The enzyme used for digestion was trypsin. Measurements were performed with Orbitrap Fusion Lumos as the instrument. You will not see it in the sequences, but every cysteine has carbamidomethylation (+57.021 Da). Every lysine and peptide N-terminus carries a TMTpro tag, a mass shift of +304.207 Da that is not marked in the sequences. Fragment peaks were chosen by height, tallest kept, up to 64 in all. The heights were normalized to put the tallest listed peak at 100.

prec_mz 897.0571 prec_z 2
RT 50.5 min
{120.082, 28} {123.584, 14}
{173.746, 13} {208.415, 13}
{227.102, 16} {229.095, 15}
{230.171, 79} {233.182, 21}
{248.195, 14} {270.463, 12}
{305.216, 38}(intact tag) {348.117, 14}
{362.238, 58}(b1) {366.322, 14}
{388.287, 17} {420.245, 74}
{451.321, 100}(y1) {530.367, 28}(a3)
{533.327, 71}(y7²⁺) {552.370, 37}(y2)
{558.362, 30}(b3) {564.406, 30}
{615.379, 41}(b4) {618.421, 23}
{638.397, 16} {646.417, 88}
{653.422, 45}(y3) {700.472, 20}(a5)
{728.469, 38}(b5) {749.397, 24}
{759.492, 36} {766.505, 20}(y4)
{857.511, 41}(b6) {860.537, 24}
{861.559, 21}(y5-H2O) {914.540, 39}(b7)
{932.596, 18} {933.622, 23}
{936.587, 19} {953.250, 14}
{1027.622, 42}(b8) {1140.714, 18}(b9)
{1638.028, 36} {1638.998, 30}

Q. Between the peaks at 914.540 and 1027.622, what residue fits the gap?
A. The peaks are 113.082 apart, matching leucine or isoleucine (L/I) with residue mass 113.084.

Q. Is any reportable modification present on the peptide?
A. No, none to report.

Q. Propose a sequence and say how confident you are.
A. GPVGLEGLLTTK (prob. 99%)

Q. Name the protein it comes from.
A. Delta-1-pyrroline-5-carboxylate synthase (Aldh18a1, Q9Z110), residues 750 to 761.

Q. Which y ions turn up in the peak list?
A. y1, y2, y3, y4 and y7.

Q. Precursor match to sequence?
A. With a calculated m/z of 897.0550, the error comes to +2.3 ppm.

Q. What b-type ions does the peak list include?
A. b1, b3, b4, b5, b6, b7, b8 and b9.